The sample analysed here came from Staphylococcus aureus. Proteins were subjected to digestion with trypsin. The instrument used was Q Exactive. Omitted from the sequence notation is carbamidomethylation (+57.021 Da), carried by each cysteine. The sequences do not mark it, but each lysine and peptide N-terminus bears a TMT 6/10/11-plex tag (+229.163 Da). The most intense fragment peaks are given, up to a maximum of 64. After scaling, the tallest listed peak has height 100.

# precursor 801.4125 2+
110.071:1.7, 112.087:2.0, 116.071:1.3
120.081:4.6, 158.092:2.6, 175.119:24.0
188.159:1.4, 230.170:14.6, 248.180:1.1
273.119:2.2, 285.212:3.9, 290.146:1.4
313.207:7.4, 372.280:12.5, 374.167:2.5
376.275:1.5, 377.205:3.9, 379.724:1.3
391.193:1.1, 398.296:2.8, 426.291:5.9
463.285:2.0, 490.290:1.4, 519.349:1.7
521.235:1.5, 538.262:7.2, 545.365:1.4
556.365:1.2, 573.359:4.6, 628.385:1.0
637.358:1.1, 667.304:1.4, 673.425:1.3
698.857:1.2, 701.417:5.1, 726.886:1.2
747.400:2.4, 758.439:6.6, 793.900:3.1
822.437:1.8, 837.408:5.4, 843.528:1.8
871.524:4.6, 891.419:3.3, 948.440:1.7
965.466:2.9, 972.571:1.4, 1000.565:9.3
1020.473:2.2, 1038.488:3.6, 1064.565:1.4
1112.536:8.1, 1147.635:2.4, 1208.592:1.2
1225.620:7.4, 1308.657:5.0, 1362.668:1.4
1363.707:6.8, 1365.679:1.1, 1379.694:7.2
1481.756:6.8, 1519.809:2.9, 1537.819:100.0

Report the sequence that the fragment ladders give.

The precursor sits at m/z 801.4125 with charge 2+, so the neutral mass is 1600.810 Da.

y series (read from the C-terminus; start 19.018, water plus a proton):
y1 175.119: +156.101 = R
y2 290.146: +115.027 = D
y3 391.193: +101.047 = T
y4 538.262: +147.069 = F
y5 667.304: +129.042 = E
y7 837.408: +170.104 = a gap consistent with A + V, or G + L/I
y8 965.466: +128.058 = Q
y9 1112.536: +147.070 = F
y10 1225.620: +113.084 = L/I
Whole peptide (MH+) minus the last y ion: 376.20 = M(+15.99) with the terminal +229.16

b-ion series, N-terminus onward, starting at 1.007 (a proton):
b1 377.205: +376.198 = M(+15.99) with the terminal +229.16
b2 490.290: +113.085 = L/I
b3 637.358: +147.068 = F
b5 822.437: +185.079 = a gap consistent with A + N, or G + Q
b7 1064.565: +242.128 = a gap consistent with E + L/I

Given the precursor mass, the b ion at 822.437 and the y ion at 837.408 break bonds that are 57.02 apart: G
Given the precursor mass, the b ion at 822.437 and the y ion at 667.304 break bonds that are 113.08 apart: L/I

Matched to M(+15.99)IFQGLEFTDR, 1600.812 Da calc. Telling L from I takes more than these masses.

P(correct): 99%
Peak identities: y1 175.119, whole tag 230.170, b7-CH4SO 1000.565, y9 1112.536, y10 1225.620, y4 538.262, b10-CH4SO 1363.707, b5-CH4SO 758.439, b2-CH4SO 426.291, y7 837.408, b4-CH4SO 701.417, imm. F 120.081, b3-CH4SO 573.359, b6-CH4SO 871.524, b1 377.205, y8 965.466, y1-NH3 158.092, y3-NH3 374.167, b4-H2O 747.400, b8-CH4SO 1147.635, y2-NH3 273.119, imm. R-NH3 112.087, b5 822.437, y8-NH3 948.440, y4-NH3 521.235, b7 1064.565, y5 667.304, y2 290.146, b2 490.290, y10-NH3 1208.592, y3 391.193, b3 637.358